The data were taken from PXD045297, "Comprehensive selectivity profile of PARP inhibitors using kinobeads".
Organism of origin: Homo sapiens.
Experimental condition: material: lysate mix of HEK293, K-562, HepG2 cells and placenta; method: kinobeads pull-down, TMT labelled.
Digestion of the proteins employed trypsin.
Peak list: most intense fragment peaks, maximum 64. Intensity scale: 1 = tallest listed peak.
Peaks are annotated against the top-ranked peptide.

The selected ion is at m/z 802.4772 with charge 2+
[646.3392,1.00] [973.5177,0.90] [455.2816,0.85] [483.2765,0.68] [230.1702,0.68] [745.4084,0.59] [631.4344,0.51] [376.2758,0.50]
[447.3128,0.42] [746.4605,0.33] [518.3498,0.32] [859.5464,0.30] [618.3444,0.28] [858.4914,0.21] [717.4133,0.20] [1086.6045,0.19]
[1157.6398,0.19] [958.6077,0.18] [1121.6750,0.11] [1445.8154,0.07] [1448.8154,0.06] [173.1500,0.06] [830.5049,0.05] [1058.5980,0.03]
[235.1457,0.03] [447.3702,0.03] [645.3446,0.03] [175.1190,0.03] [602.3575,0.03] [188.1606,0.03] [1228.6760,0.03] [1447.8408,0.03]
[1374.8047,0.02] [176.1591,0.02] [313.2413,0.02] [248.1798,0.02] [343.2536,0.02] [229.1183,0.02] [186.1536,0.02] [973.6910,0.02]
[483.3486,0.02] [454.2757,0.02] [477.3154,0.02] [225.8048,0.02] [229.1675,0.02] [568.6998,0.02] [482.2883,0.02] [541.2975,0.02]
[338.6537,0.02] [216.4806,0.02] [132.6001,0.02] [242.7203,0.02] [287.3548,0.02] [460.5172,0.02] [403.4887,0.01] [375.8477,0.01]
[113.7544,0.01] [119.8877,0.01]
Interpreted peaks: 376.2758 y1, 447.3128 y2, 518.3498 y3, 631.4344 y4, 746.4605 y5, 859.5464 y6, 958.6077 y7, 1121.6750 y8, 483.2765 b3, 646.3392 b4, 745.4084 b5, 858.4914 b6, 973.5177 b7, 1086.6045 b8, 1157.6398 b9, 1228.6760 b10, 602.3575 y9-NH3++, 455.2816 a3, 618.3444 a4, 717.4133 a5, 229.1183 internal LD, 230.1702 whole tag
Likeliest peptide: [+229.1629]-D[-18.0106]GVYVLDLAAK[+229.1629]
Match confidence: 85%
Modified residues: a TMT 6/10/11-plex tag on the N-terminus, dehydration on D1 and a TMT 6/10/11-plex tag on K11; Calculated monoisotopic mass: 1602.9387 Da; Bond coverage: 8 of 10; Protein: ATP-citrate synthase (ACLY, P53396); Neutral mass: 1602.940 Da; Residues whose order the peaks leave open: D1-V3